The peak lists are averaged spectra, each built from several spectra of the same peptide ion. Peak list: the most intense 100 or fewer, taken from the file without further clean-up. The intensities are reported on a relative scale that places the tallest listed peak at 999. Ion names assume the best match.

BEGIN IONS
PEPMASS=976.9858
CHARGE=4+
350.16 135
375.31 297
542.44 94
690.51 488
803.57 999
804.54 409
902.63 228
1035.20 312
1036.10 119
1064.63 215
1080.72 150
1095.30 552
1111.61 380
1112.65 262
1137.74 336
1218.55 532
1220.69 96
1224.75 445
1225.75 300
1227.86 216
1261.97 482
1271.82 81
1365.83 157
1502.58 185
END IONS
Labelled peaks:
- y(3) +MPK, 375.31
- y(6) +TLT, 690.51
- y(7) +L, 803.57
- y(8) +V, 902.63
- y(12), 1365.83
- b(9), 1111.61
- b(10) +L, 1224.75
- b(19) 2+, 1095.30
- b(26) 2+, 1502.58
- b(27) 3+ +V, 1035.20
- b(22)-H2O 2+, 1261.97
- y(11) or b(21)-H2O 2+, 1218.55
- y(7) 13C, 804.54
- b(9) 13C, 1112.65
- b(10) 13C, 1225.75
Sequence: ALWLHNTFQLPDTANHDTITYSFDSNVLTLTMPK
ID confidence: 90%
Molecular formula: C177H266N44O54S; Bonds covered: 8 of 33

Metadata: Taxonomy: Zea mays. Precursor fragmentation: HCD. The fragment scans are low resolution (about ±0.5 m/z).